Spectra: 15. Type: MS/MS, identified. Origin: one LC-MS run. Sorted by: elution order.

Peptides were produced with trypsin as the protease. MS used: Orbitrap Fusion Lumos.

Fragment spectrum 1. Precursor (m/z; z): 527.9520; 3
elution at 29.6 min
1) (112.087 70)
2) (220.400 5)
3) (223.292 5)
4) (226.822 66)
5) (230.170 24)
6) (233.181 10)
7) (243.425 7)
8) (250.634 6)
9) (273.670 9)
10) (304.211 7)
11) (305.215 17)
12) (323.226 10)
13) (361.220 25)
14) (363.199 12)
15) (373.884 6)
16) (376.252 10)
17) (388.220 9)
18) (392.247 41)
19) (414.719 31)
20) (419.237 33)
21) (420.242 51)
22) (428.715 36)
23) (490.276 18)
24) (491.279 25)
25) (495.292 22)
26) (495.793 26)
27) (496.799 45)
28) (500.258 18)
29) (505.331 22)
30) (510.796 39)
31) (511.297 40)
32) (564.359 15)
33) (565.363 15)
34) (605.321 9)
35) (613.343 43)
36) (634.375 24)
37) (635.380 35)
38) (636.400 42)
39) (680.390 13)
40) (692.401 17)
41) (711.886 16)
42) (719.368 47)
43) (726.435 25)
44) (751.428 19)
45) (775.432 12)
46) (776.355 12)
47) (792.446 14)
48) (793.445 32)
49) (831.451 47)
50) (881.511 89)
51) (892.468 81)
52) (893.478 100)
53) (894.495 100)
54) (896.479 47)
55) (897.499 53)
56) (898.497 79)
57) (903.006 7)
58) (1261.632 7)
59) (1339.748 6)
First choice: [TMTpro]-NQGDHLLHSTR (prob. 90%)
Theoretical neutral mass: 1580.8344 Da | Cleavages seen: 5 of 10
Fragment ions: Imm-R-NH3 112.09; b4 719.37; y5 613.34; b5²⁺ 428.72; y6 726.44; y4 500.26; intact tag 305.22; y3 363.20; y4²⁺ 250.63

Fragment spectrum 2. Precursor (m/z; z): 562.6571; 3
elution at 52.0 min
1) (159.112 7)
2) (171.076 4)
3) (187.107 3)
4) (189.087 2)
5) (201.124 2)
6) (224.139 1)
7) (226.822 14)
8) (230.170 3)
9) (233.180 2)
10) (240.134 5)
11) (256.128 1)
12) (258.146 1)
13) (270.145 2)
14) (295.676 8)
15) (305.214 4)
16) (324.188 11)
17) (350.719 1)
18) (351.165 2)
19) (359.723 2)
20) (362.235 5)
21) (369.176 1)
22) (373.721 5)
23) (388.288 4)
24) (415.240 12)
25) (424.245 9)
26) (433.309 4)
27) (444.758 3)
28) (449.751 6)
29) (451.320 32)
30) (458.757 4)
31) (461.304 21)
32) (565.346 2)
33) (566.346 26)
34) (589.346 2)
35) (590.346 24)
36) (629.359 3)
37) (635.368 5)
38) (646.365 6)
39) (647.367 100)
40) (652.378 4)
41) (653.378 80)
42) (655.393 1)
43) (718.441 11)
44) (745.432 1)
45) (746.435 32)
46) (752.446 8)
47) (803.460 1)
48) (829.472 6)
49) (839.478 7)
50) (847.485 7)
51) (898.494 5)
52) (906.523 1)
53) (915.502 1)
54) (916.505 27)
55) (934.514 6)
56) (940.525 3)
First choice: [TMTpro]-GVEGVTSVSDK[TMTpro] (prob. 99%)
Theoretical neutral mass: 1684.9493 Da | Cleavages seen: 10 of 10
Fragment ions: b4 647.37; y3 653.38; b5 746.44; y1 451.32; b7-H2O 916.51; y2 566.35; b3 590.35; b2 461.30; a5 718.44; y4 752.45; b6 847.49; internal-SV-CO 159.11; y5 839.48; b6-H2O 829.47; b7 934.51; y3-H2O 635.37; internal-GVT-H2O 240.13; b1 362.24; intact tag 305.21; internal-TS-H2O 171.08; a2 433.31; internal-SV 187.11; y6 940.53; b4-H2O 629.36; internal-TS 189.09; internal-VT 201.12; internal-GVT 258.15; a7 906.52

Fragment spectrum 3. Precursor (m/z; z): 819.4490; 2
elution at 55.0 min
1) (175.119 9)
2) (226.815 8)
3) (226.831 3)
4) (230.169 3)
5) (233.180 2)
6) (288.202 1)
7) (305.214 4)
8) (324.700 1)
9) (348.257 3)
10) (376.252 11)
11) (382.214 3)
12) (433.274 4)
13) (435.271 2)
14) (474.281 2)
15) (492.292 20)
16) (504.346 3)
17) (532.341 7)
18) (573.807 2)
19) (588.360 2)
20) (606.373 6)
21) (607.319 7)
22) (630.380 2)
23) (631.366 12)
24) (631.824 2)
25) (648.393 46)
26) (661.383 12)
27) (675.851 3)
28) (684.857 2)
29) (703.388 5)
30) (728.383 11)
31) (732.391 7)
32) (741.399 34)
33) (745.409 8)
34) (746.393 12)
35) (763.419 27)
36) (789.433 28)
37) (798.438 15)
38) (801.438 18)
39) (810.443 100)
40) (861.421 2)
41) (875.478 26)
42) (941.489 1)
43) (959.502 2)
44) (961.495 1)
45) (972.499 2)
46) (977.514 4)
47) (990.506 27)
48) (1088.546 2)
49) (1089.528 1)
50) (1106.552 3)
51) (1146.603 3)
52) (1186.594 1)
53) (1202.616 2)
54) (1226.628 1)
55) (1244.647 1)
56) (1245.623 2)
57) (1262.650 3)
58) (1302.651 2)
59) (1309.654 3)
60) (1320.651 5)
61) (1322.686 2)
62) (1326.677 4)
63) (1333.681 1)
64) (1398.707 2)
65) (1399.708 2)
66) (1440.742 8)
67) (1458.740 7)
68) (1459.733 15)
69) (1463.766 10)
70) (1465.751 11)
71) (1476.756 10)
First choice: [TMTpro]-AGVEVDDRGFIR (prob. 99%)
Theoretical neutral mass: 1636.8858 Da | Cleavages seen: 10 of 11
Fragment ions: precursor-H2O²⁺ 810.44; y5 648.39; y6 763.42; b7 990.51; b6 875.48; y4 492.29; b4 661.38; y5-NH3 631.37; y6-NH3 746.39; b1 376.25; y1 175.12; y6-H2O 745.41; b3 532.34; b11²⁺ 732.39; b2 433.27; y8 977.51; intact tag 305.21; y11 1262.65; a1 348.26; a3 504.35; b8 1146.60; y9 1106.55; b10²⁺ 675.85; y6²⁺ 382.21; y3 435.27; y7-NH3 861.42; y11-NH3 1245.62; b8²⁺ 573.81; y4-H2O 474.28; b7-H2O 972.50; y9-H2O 1088.55; y11²⁺ 631.82; y8-H2O 959.50; b9-NH3 1186.59; y2 288.20; y9-NH3 1089.53; y11-H2O 1244.65

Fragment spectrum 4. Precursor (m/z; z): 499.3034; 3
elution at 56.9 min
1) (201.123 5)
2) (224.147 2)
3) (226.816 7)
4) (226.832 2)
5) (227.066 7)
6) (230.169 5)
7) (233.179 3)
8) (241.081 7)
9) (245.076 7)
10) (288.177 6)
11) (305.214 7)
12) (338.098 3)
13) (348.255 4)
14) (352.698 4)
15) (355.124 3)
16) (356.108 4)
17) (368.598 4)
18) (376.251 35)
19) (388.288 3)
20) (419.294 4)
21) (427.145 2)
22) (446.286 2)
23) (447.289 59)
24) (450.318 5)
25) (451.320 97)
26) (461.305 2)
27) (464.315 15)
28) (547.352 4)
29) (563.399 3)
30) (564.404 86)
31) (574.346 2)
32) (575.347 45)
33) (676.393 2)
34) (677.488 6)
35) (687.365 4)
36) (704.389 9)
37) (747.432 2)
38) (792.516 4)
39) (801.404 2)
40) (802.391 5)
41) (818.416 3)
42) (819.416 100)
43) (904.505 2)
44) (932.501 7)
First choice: [TMTpro]-AAQEDILK[TMTpro] (prob. 99%)
Theoretical neutral mass: 1494.8903 Da | Cleavages seen: 7 of 7
Fragment ions: b5 819.42; y1 451.32; y2 564.40; b2 447.29; b3 575.35; b1 376.25; b4 704.39; internal-ED 245.08; b6 932.50; internal-ED-H2O 227.07; intact tag 305.21; y3 677.49; b5-NH3 802.39; b4-NH3 687.37; a3 547.35; y4 792.52; a1 348.26; a2 419.29; b5-H2O 801.40; a6 904.51; a4 676.39

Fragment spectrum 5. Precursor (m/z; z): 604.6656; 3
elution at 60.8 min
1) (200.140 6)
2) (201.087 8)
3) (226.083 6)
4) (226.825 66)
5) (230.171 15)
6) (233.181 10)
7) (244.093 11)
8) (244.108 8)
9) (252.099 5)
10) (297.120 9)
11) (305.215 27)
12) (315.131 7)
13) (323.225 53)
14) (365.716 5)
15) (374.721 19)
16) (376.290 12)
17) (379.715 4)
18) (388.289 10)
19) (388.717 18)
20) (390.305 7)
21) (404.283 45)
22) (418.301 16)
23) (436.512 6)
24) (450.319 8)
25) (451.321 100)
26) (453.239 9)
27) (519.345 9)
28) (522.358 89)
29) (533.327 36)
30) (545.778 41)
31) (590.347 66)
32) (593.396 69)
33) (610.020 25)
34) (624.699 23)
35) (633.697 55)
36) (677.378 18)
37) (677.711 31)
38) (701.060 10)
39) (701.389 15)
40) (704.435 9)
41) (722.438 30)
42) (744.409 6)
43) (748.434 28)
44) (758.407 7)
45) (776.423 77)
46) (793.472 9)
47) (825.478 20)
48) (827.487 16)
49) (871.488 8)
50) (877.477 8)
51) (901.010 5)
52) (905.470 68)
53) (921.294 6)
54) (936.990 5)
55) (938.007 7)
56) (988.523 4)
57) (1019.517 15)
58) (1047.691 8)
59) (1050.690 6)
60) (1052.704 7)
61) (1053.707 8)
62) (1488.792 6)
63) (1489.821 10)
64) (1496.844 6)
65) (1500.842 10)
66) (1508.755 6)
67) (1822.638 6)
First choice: [TMTpro]-VEGWENAEAAK[TMTpro] (prob. 99%)
Theoretical neutral mass: 1810.9711 Da | Cleavages seen: 10 of 10
Fragment ions: y1 451.32; y2 522.36; b4 776.42; y3 593.40; b5 905.47; b3 590.35; b1 404.28; b2 533.33; y4 722.44; a4 748.43; intact tag 305.22; b6 1019.52; a1 376.29; internal-EN 244.09; internal-ENA-H2O 297.12; y5 793.47; internal-AE 201.09; a5 877.48; internal-GW 244.11; internal-ENA 315.13; internal-EN-H2O 226.08

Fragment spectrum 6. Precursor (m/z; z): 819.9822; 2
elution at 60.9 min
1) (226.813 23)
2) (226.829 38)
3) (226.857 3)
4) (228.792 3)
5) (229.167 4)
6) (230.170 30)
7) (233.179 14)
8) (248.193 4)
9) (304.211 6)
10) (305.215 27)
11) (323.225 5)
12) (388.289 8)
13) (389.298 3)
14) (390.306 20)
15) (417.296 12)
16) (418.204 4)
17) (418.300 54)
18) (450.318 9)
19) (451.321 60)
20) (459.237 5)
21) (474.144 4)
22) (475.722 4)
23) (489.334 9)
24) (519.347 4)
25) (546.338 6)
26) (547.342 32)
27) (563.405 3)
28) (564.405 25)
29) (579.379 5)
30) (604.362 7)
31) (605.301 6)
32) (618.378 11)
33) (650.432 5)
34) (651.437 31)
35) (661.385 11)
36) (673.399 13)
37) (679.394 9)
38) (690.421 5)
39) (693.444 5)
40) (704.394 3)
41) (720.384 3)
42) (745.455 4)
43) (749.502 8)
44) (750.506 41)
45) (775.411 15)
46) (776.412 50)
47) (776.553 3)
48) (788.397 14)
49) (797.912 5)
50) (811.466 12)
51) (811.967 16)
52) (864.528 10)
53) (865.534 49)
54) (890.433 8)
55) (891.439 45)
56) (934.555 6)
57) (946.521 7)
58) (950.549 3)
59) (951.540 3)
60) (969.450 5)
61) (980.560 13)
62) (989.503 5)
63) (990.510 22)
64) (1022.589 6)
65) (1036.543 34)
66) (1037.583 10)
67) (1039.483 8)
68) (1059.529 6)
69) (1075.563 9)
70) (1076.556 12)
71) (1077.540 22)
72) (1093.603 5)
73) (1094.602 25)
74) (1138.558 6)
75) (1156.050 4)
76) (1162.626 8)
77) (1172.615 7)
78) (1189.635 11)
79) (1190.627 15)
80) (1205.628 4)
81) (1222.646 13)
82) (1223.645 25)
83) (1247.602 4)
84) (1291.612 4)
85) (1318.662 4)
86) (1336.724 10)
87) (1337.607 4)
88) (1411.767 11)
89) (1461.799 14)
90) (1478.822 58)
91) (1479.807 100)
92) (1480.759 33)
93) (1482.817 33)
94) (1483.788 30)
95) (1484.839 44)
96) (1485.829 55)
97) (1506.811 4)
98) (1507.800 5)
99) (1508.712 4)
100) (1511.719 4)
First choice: [TMTpro]-LAEAQEELK[TMTpro] (prob. 90%)
Theoretical neutral mass: 1637.9485 Da | Cleavages seen: 7 of 8
Fragment ions: y1 451.32; b1 418.30; intact tag 305.22; y2 564.41; a1 390.31; precursor-NH3²⁺ iso1 811.97; precursor-NH3²⁺ 811.47; b3 618.38; b7 1075.56; b2 489.33; b6 946.52; y3 693.44; y5 950.55

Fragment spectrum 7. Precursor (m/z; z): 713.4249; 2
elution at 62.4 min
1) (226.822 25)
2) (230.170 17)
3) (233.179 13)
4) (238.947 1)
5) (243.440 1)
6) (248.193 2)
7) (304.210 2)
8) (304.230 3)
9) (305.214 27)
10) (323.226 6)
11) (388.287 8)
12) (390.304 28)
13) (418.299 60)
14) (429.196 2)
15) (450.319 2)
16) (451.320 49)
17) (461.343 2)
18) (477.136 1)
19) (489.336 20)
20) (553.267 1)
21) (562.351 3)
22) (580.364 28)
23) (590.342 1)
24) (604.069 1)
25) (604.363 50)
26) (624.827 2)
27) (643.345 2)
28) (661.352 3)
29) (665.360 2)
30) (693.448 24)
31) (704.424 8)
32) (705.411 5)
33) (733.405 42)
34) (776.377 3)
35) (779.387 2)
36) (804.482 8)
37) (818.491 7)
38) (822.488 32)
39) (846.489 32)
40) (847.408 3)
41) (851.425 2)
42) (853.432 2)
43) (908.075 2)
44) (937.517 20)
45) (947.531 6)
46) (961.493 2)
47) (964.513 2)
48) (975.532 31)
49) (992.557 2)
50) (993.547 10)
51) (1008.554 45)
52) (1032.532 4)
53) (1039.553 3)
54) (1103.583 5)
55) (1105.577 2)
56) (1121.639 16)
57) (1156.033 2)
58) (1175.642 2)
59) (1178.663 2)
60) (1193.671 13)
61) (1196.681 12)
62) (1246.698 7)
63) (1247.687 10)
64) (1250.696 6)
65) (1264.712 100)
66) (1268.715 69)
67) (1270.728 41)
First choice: [TMTpro]-IADELEK[TMTpro] (prob. 99%)
Theoretical neutral mass: 1424.8372 Da | Cleavages seen: 6 of 6
Fragment ions: b1 418.30; b3 604.36; y1 451.32; y6 1008.55; b4 733.41; b5 846.49; y4 822.49; b6 975.53; y2 580.36; a1 390.30; intact tag 305.21; y3 693.45; b2 489.34; y5 937.52; y4-H2O 804.48; precursor-H2O²⁺ 704.42; a5 818.49; a6 947.53; a4 705.41; y2-H2O 562.35; internal-ADEL 429.20; a2 461.34

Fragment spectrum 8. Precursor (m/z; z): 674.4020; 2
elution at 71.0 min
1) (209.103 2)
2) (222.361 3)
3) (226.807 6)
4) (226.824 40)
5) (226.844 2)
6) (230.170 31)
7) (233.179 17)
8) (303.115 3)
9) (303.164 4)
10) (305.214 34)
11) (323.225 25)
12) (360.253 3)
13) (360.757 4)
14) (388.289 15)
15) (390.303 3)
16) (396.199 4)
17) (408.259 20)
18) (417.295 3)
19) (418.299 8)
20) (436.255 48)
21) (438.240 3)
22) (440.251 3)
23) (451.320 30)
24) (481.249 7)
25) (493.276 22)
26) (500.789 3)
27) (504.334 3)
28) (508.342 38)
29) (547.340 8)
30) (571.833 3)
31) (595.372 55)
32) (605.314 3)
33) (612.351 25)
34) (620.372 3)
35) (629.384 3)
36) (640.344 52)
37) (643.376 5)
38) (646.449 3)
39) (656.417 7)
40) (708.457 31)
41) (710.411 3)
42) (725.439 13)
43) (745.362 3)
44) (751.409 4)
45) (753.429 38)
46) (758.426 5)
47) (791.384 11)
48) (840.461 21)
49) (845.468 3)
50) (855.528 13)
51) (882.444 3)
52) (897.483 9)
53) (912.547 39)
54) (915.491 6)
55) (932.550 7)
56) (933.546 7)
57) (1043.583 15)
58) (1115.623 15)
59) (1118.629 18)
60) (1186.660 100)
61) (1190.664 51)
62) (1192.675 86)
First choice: [TMTpro]-MGFLSGK[TMTpro] (prob. 99%)
Theoretical neutral mass: 1346.7877 Da | Cleavages seen: 6 of 6
Fragment ions: y3 595.37; b3 640.34; b1 436.26; y6 912.55; y2 508.34; b4 753.43; intact tag 305.21; y4 708.46; y1 451.32; a3 612.35; b2 493.28; b5 840.46; a1 408.26; y5 855.53; a4 725.44; b6 897.48

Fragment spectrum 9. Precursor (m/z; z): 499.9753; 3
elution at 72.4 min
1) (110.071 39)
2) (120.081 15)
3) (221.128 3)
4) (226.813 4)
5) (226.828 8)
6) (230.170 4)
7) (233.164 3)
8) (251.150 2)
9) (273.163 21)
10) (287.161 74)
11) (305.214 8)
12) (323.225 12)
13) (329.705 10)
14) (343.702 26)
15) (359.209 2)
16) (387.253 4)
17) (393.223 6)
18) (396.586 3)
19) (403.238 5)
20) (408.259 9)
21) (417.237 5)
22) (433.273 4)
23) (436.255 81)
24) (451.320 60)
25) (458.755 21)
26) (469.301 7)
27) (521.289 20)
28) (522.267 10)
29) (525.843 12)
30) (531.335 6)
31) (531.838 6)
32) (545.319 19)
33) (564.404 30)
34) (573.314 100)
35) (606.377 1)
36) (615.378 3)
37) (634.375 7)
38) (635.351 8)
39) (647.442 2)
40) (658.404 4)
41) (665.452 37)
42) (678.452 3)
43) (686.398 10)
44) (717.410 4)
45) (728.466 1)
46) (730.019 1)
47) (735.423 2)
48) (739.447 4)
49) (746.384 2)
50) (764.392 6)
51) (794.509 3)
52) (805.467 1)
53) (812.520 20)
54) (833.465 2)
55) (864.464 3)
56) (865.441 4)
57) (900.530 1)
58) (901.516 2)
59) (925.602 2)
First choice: [TMTpro]-MHLFTIK[TMTpro] (prob. 99%)
Theoretical neutral mass: 1496.9034 Da | Cleavages seen: 6 of 6
Fragment ions: b2 573.31; b1 436.26; b2²⁺ 287.16; y1 451.32; Imm-H 110.07; y3 665.45; y2 564.40; b3²⁺ 343.70; b5-H2O²⁺ 458.76; y4 812.52; a2 545.32; Imm-F 120.08; b3 686.40; a1 408.26; intact tag 305.21; y6²⁺ 531.84; b4²⁺ 417.24; a3 658.40; y4-H2O 794.51; internal-HL 251.15; b4 833.47; y5 925.60; y3-H2O 647.44; a4 805.47

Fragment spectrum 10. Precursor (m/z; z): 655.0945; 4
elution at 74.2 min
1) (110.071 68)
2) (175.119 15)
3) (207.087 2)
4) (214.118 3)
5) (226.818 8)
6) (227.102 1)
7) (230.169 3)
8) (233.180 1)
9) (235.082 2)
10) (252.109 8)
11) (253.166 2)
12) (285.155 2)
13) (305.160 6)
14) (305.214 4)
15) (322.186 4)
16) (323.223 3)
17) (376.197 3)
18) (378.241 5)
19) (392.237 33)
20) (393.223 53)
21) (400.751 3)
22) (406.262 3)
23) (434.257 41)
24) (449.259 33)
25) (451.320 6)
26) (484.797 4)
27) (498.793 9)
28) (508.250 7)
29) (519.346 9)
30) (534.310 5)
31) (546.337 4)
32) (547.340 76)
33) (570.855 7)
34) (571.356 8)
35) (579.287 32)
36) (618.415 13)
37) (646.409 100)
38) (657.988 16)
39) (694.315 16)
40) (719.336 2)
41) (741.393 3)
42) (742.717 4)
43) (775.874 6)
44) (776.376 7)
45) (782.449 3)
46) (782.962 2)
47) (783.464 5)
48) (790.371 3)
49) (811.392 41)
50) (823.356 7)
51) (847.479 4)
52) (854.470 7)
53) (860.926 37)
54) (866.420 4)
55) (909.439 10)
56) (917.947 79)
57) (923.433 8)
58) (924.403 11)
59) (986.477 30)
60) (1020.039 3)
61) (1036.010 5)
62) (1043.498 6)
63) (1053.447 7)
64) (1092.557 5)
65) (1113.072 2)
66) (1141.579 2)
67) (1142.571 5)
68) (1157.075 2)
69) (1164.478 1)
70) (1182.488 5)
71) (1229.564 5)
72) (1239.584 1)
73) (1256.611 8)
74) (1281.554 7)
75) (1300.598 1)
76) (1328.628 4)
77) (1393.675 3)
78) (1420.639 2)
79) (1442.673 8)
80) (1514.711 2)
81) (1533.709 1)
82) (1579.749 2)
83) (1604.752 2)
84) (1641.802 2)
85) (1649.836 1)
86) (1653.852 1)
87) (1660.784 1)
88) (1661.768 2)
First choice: [TMTpro]-ELVHNVALRVEETEDADAFR (prob. 99%)
Theoretical neutral mass: 2616.3468 Da | Cleavages seen: 19 of 19
Fragment ions: b3 646.41; y16²⁺ 917.95; b2 547.34; Imm-H 110.07; y3 393.22; b1 434.26; y14²⁺ 811.39; y15²⁺ 860.93; b4²⁺ 392.24; b5²⁺ 449.26; y5 579.29; y17²⁺ 986.48; y17³⁺ 657.99; y6 694.32; y1 175.12; a3 618.42; y8 924.40; y16-NH3²⁺ 909.44; a2 519.35; b6²⁺ 498.79; internal-HN 252.11; y9 1053.45; y11 1281.55; y7 823.36; y13²⁺ iso1 776.38; y4 508.25; y2-NH3 305.16; y13²⁺ 775.87; y18²⁺ 1036.01; b7²⁺ 534.31; y10 1182.49; y19²⁺ 1092.56; b4 783.46; b12²⁺ 847.48; intact tag 305.21; y2 322.19; b15²⁺ 1020.04; internal-NV 214.12; a1 406.26; y3-NH3 376.20; b11²⁺ 782.96; internal-NVA 285.16; y12²⁺ 719.34; b17²⁺ 1113.07; y12-NH3 1420.64; y14-NH3 1604.75; y10-H2O 1164.48; y13-NH3 1533.71

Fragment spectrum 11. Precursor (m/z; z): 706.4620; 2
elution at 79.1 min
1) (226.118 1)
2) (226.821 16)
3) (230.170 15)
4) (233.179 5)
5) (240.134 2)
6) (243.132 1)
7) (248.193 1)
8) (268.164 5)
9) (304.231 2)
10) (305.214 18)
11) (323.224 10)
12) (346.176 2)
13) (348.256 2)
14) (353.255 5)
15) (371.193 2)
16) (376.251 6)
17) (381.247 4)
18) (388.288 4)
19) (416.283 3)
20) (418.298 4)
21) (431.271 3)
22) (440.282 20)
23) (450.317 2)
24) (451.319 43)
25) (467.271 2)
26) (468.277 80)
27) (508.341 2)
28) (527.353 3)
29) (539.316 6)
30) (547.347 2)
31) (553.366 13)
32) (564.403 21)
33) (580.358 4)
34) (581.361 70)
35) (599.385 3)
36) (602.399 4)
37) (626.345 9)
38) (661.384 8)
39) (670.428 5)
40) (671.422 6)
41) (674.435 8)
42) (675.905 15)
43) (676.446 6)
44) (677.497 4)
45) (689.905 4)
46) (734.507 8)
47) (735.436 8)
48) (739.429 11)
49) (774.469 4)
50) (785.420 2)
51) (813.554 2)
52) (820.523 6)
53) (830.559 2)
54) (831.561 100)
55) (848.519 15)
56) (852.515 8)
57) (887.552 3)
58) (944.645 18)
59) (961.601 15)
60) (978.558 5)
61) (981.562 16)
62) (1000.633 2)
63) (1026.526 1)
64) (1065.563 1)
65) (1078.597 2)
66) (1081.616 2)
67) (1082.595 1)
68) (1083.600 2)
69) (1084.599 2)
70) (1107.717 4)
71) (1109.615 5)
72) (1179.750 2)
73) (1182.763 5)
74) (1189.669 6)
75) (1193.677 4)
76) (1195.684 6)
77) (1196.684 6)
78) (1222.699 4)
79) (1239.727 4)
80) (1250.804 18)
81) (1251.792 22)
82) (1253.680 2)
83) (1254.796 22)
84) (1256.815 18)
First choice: [TMTpro]-YLPGLIK[TMTpro] (prob. 99%)
Theoretical neutral mass: 1410.9096 Da | Cleavages seen: 6 of 6
Fragment ions: y5 831.56; b1 468.28; b2 581.36; y1 451.32; y2 564.40; a1 440.28; y6 944.65; intact tag 305.21; b5 848.52; b6 961.60; a2 553.37; b4 735.44; y4 734.51; a5 820.52; internal-LPG 268.16; internal-LPGL 381.25; y5²⁺ 416.28

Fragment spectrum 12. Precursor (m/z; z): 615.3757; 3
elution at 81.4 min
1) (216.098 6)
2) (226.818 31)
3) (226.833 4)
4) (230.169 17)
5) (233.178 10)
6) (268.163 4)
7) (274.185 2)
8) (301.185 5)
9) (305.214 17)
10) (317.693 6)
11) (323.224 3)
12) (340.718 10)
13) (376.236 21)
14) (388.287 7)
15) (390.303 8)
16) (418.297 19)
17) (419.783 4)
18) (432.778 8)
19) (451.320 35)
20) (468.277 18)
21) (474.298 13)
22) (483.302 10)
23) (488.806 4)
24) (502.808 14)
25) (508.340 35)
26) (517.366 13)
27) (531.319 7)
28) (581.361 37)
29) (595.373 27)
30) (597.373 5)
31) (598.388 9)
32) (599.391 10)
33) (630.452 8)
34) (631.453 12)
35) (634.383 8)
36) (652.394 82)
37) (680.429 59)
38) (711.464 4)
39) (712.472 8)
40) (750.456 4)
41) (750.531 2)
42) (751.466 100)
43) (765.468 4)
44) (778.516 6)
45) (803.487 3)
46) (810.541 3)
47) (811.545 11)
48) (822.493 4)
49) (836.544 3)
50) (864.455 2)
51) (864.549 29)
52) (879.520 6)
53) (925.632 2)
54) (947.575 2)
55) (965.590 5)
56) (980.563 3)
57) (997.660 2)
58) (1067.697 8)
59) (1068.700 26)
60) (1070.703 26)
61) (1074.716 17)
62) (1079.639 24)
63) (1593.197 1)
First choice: [TMTpro]-YIVALTGGIGSGK[TMTpro] (prob. 99%)
Theoretical neutral mass: 1843.1064 Da | Cleavages seen: 12 of 12
Fragment ions: b4 751.47; y4 652.39; b3 680.43; b2 581.36; y1 451.32; y2 508.34; b5 864.55; y3 595.37; b8 1079.64; b1 468.28; intact tag 305.21; y4-H2O 634.38; internal-TGG 216.10; y7 879.52; y4-H2O²⁺ 317.69; b6 965.59; y6 822.49; y8 980.56

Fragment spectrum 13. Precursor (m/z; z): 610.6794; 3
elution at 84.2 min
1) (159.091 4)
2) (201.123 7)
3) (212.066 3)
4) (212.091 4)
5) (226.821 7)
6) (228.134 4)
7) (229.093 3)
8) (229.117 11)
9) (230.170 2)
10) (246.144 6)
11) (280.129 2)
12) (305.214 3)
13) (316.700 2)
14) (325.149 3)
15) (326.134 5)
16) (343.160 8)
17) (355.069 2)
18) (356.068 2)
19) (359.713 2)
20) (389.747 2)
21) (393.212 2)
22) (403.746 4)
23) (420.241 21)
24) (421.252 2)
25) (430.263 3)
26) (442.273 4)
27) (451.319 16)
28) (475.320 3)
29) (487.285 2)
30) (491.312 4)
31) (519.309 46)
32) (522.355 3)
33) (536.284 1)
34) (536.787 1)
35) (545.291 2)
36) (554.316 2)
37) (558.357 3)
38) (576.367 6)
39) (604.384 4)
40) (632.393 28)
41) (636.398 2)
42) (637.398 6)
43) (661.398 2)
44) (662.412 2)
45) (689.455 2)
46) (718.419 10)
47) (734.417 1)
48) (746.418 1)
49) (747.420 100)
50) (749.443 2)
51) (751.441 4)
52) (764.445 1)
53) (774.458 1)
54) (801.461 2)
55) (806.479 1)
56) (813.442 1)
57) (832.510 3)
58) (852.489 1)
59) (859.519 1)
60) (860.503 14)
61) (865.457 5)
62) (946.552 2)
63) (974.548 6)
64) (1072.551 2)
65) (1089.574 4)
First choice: [TMTpro]-WLGGM[Oxidation]LTNWK[TMTpro] (prob. 90%)
Theoretical neutral mass: 1829.0155 Da | Cleavages seen: 7 of 9
Fragment ions: y1 451.32; b4 718.42; y2 637.40; b5 865.46; y3 751.44; Imm-W 159.09; intact tag 305.21; b5-CH4SO 801.46; b3 661.40; y3-NH3 734.42; y4 852.49

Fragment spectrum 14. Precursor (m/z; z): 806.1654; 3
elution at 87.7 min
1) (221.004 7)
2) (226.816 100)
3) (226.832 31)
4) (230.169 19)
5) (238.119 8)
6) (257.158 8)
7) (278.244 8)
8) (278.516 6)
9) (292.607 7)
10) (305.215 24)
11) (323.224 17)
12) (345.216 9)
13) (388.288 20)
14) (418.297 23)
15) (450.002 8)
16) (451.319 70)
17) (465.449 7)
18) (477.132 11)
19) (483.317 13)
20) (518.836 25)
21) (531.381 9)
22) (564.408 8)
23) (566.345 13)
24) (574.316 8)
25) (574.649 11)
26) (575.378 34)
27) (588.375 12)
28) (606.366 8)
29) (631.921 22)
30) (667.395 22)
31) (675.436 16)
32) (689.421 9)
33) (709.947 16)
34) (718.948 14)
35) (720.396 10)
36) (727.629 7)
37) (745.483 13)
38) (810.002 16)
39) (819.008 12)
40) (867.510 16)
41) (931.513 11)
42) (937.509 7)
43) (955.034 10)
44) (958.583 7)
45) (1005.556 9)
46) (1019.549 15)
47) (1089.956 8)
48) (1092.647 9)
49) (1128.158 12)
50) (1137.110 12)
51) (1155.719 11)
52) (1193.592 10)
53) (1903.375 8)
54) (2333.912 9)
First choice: [TMTpro]-K[TMTpro]IDAIISSLSITDK[TMTpro] (prob. 99%)
Theoretical neutral mass: 2415.4770 Da | Cleavages seen: 11 of 13
Fragment ions: y1 451.32; b5²⁺ 575.38; b4²⁺ 518.84; intact tag 305.22; b6²⁺ 631.92; y3 667.40; b8-H2O²⁺ 709.95; b10-H2O²⁺ 810.00; y5 867.51; b7²⁺ 675.44; b8²⁺ 718.95; y2 566.35; b3²⁺ 483.32; b10²⁺ 819.01

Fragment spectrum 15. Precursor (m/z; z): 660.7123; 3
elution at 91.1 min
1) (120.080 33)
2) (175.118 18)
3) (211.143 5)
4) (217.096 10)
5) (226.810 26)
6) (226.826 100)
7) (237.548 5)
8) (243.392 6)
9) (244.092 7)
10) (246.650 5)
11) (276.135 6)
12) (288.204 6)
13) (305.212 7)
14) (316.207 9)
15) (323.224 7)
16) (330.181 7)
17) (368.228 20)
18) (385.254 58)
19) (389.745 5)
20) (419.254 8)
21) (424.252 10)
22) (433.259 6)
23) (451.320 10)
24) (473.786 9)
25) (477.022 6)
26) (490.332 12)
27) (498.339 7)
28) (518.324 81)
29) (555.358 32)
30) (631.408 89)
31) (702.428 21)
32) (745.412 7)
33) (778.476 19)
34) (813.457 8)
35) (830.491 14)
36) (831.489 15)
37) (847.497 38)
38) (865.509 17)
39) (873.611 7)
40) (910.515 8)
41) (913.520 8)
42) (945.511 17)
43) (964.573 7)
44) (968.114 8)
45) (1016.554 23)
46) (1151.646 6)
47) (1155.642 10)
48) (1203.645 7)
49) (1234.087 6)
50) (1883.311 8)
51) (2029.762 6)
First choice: [TMTpro]-GGVIFSVADQFGIPIR (prob. 99%)
Theoretical neutral mass: 1979.1165 Da | Cleavages seen: 14 of 15
Fragment ions: b4 631.41; b3 518.32; y3 385.25; b6-H2O 847.50; Imm-F 120.08; y5 555.36; y9 1016.55; y6 702.43; y3-NH3 368.23; b5 778.48; y1 175.12; b6 865.51; y8 945.51; y7 iso1 831.49; y7 830.49; a3 490.33; y7-NH3 813.46; b2 419.25; intact tag 305.21; y4 498.34; internal-DQ 244.09; b7 964.57; internal-QF 276.14; y2 288.20; internal-IP 211.14